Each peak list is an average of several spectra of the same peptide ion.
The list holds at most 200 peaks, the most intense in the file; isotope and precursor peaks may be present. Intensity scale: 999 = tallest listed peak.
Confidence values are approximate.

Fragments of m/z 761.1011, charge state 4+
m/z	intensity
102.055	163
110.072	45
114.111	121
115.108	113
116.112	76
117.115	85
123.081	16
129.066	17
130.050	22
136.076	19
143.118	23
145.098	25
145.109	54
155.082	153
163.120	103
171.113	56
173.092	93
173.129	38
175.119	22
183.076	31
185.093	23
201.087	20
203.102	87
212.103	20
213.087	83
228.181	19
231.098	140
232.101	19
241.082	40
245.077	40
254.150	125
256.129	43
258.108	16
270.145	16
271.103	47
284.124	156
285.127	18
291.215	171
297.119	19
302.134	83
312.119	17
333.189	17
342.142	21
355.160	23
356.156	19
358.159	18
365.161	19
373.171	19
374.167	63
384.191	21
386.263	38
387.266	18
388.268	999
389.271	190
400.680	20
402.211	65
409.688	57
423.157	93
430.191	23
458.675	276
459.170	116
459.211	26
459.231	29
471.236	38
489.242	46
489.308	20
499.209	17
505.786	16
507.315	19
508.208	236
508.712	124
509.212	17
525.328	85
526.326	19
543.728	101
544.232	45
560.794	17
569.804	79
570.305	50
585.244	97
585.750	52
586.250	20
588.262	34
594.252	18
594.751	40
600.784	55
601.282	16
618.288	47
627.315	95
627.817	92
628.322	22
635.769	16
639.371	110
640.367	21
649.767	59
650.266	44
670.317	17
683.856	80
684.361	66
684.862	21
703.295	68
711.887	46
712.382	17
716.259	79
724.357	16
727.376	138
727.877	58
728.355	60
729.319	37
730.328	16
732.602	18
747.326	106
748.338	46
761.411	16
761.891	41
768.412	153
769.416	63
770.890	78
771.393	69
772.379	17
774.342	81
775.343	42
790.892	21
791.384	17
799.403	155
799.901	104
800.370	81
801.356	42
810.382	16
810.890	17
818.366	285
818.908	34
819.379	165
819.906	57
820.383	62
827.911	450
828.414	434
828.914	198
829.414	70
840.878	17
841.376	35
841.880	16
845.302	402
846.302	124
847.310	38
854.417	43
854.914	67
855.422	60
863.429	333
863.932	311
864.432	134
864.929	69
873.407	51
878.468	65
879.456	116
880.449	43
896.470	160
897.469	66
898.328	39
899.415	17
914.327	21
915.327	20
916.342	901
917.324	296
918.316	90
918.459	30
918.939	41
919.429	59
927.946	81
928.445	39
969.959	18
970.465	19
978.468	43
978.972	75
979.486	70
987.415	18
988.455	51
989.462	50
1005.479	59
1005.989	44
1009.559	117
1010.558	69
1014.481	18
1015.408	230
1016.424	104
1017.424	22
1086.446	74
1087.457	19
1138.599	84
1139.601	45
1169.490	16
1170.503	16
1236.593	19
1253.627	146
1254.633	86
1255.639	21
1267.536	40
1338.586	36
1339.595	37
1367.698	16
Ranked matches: {"[iTRAQ4plex]-STS[Phospho]SEEAVATEAGGSSLDELQENHPK[iTRAQ4plex]": "about even, 45%", "[iTRAQ4plex]-ST[Phospho]SSEEAVATEAGGSSLDELQENHPK[iTRAQ4plex]": "less likely, 25%", "[iTRAQ4plex]-STSS[Phospho]EEAVATEAGGSSLDELQENHPK[iTRAQ4plex]": "less likely, 20%", "[iTRAQ4plex]-S[Phospho]TSSEEAVATEAGGSSLDELQENHPK[iTRAQ4plex]": "less likely, 5%"}
Positional isomers that this scan does not fully resolve.
Protein match: Unconventional prefoldin RPB5 interactor (Uri1, Q3TLD5)
Peaks accounted for for the leading candidate: {"388.268": "y2", "916.342": "b7", "827.911": "y14++", "828.414": "y14++ iso1", "845.302": "b6", "863.429": "y15++", "863.932": "y15++ iso1", "818.366": "b7-H3PO4", "1015.408": "b8", "828.914": "y14++ iso2", "389.271": "y2 iso1", "291.215": "y1", "819.379": "b7-H3PO4 iso1", "102.055": "E immonium", "896.470": "y6", "284.124": "internal-ATE-H2O", "799.403": "y13++", "768.412": "y5", "155.082": "internal-AT-H2O", "1253.627": "y9", "231.098": "internal-TE", "727.376": "y11++", "864.432": "y15++ iso2", "846.302": "b6 iso1", "114.111": "tag reporter", "1009.559": "y7", "115.108": "tag reporter", "639.371": "y4", "747.326": "b6-H3PO4", "799.901": "y13++ iso1", "1016.424": "b8 iso1", "627.315": "y9++", "173.092": "internal-AT", "627.817": "y9++ iso1", "203.102": "internal-TE-CO", "1254.633": "y9 iso1", "525.328": "y3", "117.115": "tag reporter", "1138.599": "y8", "213.087": "internal-TE-H2O", "302.134": "internal-ATE", "927.946": "y16++", "683.856": "y10++", "716.259": "b5", "569.804": "y8++", "770.890": "y12++", "116.112": "tag reporter", "978.972": "y17++ iso1", "1086.446": "b9", "979.486": "y17++ iso2", "829.414": "y14++ iso3", "864.929": "y15++ iso3", "1010.558": "y7 iso1", "771.393": "y12++ iso1", "854.914": "y15-NH3++", "897.469": "y6 iso1", "684.361": "y10++ iso1", "402.211": "b3-H3PO4", "878.468": "y6-H2O", "769.416": "y5 iso1", "820.383": "b7-H3PO4 iso2", "855.422": "y15-NH3++ iso1", "1005.479": "y18-NH3++", "919.429": "y16-NH3++", "727.877": "y11++ iso1", "171.113": "internal-AV", "145.109": "intact tag", "570.305": "y8++ iso1", "618.288": "b5-H3PO4", "748.338": "b6-H3PO4 iso1", "489.242": "b4-H3PO4", "110.072": "H immonium", "1139.601": "y8 iso1", "1005.989": "y18-NH3++ iso1", "854.417": "y15-H2O++", "978.468": "y17++", "918.939": "y16-H2O++", "245.077": "internal-DE", "928.445": "y16++ iso1", "898.328": "b7-H2O", "847.310": "b6 iso2", "818.908": "y14-H2O++", "183.076": "internal-EA-H2O", "145.098": "internal-AT-CO", "143.118": "internal-AV-CO", "1017.424": "b8 iso2", "628.322": "y9++ iso2", "1255.639": "y9 iso2", "684.862": "y10++ iso2", "790.892": "y13-NH3++", "640.367": "y4 iso1", "201.087": "internal-EA", "1236.593": "y9-NH3", "970.465": "y17-NH3++ iso1", "373.171": "internal-ATEA", "232.101": "internal-TE iso1", "526.326": "y3 iso1", "1087.457": "b9 iso1", "507.315": "y3-H2O", "987.415": "a8", "969.959": "y17-NH3++", "358.159": "internal-LDE", "285.127": "internal-ATE-H2O iso1", "129.066": "internal-AG", "560.794": "y8-H2O++", "791.384": "y13-NH3++ iso1", "509.212": "internal-QENH", "333.189": "b2", "1169.490": "b10-H2O", "1170.503": "b10-H2O iso1", "258.108": "internal-QE"}

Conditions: Species of origin: Mus musculus. Peptide fragmentation: HCD.